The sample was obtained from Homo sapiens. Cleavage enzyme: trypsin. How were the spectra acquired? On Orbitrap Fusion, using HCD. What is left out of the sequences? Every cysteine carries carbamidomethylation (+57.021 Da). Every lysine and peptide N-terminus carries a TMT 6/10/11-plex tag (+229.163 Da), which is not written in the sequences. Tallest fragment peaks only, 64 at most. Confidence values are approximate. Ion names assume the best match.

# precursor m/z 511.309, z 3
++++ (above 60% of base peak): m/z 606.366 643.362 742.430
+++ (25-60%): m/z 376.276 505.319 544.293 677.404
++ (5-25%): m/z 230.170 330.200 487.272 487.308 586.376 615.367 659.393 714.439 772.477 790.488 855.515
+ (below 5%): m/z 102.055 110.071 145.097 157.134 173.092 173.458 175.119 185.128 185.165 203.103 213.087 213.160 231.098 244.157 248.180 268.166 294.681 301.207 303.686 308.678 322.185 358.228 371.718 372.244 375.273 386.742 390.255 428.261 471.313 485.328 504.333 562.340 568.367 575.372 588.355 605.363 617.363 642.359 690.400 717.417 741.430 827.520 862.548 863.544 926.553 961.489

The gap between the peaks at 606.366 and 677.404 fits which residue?
The residue matching the gap of 71.038 is alanine (A), residue mass 71.037.

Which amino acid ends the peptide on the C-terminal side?
Lysine, symbol K.

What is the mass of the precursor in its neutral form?
1530.905 Da, from (m/z − 1.00728) × 3.

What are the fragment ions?
376.276 -> y(1); 505.319 -> y(2); 606.366 -> y(3); 303.686 -> y(3)^2+; 677.404 -> y(4); 790.488 -> y(5); 301.207 -> b(1); 372.244 -> b(2); 487.272 -> b(3); 544.293 -> b(4); 643.362 -> b(5); 742.430 -> b(6); 855.515 -> b(7); 926.553 -> b(8); 487.308 -> y(2)-H2O; 244.157 -> y(2)-H2O^2+; 588.355 -> y(3)-H2O; 294.681 -> y(3)-H2O^2+; 659.393 -> y(4)-H2O; 330.200 -> y(4)-H2O^2+; 772.477 -> y(5)-H2O; 386.742 -> y(5)-H2O^2+; 615.367 -> a(5); 714.439 -> a(6); 827.520 -> a(7); 145.097 -> AT-CO internal; 157.134 -> LA-CO internal; 173.092 -> AT internal; 185.128 -> LA internal; 185.165 -> VL-CO internal; 203.103 -> TE-CO internal; 213.087 -> TE-H2O internal; 213.160 -> VL internal; 231.098 -> TE internal; 102.055 -> immonium E; 230.170 -> intact tag

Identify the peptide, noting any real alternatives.
AAN[Deamidated]GVVLATEK
Confidence: 99%

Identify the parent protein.
Proteasome subunit alpha type-2 (PSMA2, P25787), residues 40 to 50.